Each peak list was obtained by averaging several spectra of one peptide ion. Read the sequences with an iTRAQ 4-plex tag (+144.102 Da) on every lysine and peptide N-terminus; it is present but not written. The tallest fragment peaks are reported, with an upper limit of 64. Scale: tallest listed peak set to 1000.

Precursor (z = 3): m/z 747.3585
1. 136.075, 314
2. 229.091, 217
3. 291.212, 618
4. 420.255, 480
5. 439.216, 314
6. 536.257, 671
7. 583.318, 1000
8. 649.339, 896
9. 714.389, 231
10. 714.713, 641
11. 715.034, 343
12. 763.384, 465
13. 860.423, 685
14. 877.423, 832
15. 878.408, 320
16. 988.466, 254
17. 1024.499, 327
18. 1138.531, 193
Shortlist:
1. NYNINNFNNQNYYEK 0.99
Molecular formula: C94[13C]6H142N26[15N]2O31
Theoretical neutral mass: 2239.0538 Da
Explained intensity: 79%
Stretches of unproven order: N1-N3, N11-Y12
Interpreted peaks:
mz,ion
136.075,imm(Y)
229.091,internal-NN
291.212,y1
420.255,y2
536.257,b3
583.318,y3
649.339,b4
763.384,b5
860.423,y5
877.423,b6
988.466,y6
1024.499,b7
1138.531,b8

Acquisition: The sample is from Plasmodium falciparum. The fragmentation method was HCD.